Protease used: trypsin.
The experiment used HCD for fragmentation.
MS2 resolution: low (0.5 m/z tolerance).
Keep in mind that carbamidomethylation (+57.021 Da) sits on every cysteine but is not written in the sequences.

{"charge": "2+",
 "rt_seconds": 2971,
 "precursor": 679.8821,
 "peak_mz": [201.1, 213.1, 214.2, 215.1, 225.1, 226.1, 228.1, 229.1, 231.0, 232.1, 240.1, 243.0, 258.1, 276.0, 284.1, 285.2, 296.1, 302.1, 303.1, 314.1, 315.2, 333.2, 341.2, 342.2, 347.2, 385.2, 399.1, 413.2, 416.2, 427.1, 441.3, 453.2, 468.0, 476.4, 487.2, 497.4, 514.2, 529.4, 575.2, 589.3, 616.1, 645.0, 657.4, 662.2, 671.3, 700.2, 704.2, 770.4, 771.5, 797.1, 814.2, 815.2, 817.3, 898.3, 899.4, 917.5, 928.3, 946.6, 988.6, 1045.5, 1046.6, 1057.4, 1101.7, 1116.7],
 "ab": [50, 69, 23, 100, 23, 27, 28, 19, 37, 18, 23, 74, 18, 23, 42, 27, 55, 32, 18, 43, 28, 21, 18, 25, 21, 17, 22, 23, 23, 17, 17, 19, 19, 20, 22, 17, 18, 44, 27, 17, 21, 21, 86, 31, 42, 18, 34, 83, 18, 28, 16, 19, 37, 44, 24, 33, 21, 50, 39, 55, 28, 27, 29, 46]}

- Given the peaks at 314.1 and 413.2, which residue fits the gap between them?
  The interval measures 99.1 and matches valine (V), residue mass 99.1.

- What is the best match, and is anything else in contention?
  LSLVELELETGR
Match confidence: high, 99%
Runners-up: n/a

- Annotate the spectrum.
  201.1 [b2] | 232.1 [y2] | 296.1 [b3-H2O] | 314.1 [b3] | 333.2 [y3] | 385.2 [a4] | 413.2 [b4] | 514.2 [a5 or y9-H2O++] | 575.2 [y5] | 671.3 [p-H2O++] | 704.2 [y6] | 817.3 [y7] | 946.6 [y8] | 1045.5 [y9] | 1046.6 [y9 13C]

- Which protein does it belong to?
  Uncharacterized RNA pseudouridine synthase YhcT (yhcT, P54604), residues 223 to 234.

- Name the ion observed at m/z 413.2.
  The peak at m/z 413.2 belongs to b4, i.e. the first 4 residues (LSLV), charge 1+.